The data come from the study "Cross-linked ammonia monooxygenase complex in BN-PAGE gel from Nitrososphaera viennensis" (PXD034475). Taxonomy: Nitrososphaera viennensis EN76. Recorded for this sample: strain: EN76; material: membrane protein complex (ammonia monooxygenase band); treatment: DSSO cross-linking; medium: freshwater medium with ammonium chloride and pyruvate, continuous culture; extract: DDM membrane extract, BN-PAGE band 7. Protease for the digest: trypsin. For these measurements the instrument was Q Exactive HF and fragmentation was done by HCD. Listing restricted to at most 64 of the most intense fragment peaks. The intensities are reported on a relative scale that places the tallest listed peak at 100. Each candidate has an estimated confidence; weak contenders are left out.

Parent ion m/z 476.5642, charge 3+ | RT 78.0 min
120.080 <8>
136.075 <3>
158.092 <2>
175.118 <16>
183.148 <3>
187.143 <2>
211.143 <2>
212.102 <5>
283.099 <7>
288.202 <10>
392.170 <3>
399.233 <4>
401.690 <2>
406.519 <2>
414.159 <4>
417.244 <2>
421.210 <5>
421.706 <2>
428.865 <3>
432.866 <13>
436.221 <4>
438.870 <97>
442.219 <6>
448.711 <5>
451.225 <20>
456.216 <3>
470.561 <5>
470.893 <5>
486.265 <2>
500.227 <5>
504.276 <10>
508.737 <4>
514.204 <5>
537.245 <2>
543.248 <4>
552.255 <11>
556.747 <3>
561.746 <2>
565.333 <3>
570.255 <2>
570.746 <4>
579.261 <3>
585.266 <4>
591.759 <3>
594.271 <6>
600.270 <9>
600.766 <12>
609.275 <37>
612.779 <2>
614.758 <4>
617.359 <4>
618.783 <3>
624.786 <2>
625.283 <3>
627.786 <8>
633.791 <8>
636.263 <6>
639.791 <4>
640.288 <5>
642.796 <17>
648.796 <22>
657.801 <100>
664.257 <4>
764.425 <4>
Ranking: {"LPNSDVFLSEIR + a calcium ion in place of two protons (+37.947 Da) (site open)": "90%"}
Protein match: Putative mechanosensitive ion channel MscS (mscS, A0A060HKT3)
Residues: 165-176
Species: Nitrososphaera viennensis
Precursor neutral mass: 1426.671 Da
Labelled peaks:
120.080  Imm-F
158.092  y1-NH3
175.118  y1
183.148  a2
211.143  b2
212.102  internal-PN
288.202  y2
399.233  y3-H2O
406.519  y10^3
417.244  y3
438.870  y11^3
470.561  precursor-H2O^3
470.893  precursor-NH3^3
486.265  y4-H2O
500.227  y8-NH3^2
504.276  y4
508.737  y8^2
543.248  y9-H2O^2
552.255  y9^2
600.270  y10-H2O^2
600.766  y10-NH3^2
609.275  y10^2
617.359  y5
636.263  a6
648.796  y11-H2O^2
657.801  y11^2
664.257  b6
764.425  y6